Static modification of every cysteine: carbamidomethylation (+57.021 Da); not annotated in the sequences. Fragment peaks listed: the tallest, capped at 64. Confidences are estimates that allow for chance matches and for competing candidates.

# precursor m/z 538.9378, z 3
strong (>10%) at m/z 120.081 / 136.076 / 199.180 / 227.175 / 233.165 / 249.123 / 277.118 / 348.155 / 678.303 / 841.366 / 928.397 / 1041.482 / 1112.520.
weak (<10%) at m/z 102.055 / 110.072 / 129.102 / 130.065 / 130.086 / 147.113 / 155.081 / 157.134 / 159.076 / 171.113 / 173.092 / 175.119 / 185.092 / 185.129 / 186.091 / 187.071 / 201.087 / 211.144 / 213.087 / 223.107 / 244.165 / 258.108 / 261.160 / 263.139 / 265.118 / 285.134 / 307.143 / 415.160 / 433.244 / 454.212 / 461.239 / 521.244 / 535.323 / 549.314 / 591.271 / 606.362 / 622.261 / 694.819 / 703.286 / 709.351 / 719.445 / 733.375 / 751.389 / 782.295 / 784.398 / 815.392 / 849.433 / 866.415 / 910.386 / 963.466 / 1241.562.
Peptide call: LLFEALSYSHFCK - very strong
Elemental formula: C76H111N17O20S
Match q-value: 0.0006
Explained peaks: 147.113 y1, 307.143 y2, 454.212 y3, 591.271 y4, 678.303 y5, 841.366 y6, 928.397 y7, 1041.482 y8, 521.244 y8++, 1112.520 y9, 1241.562 y10, 694.819 y11++, 227.175 b2, 129.102 y1-H2O, 130.086 y1-NH3, 910.386 y7-H2O, 199.180 a2, 157.134 int AL-CO, 173.092 int EA-CO, 185.129 int AL, 201.087 int EA, 233.165 int LF-CO, 249.123 int FE-CO, 261.160 int LF, 277.118 int FE, 285.134 int HF, 348.155 int FEA, 461.239 int LFEA, 102.055 imm. E, 110.072 imm. H, 120.081 imm. F, 136.076 imm. Y

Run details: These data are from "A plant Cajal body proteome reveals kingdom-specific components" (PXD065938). This one is from Nicotiana benthamiana. The study isolates plant Cajal bodies from Nicotiana benthamiana leaves by fluorescence-activated nuclei and particle sorting of coilin-GFP-labelled particles and profiles them by label-free proteomics against nuclear input and negative-control samples. TurboID proximity labelling with Cajal body proteins as baits, against free TurboID, complements the isolated proteome. The deposited runs are search-engine peak list partitions, each pooling spectra from all samples of one experiment. Conditions of this sample: material: leaf; extract: streptavidin-enriched biotinylated proteins; treatment: biotin labelling; method: Q Exactive HF, top7; pooled peak list. Protein cleavage by trypsin. Multiply charged fragments may be listed at their singly charged m/z, since the data were charge-deconvoluted.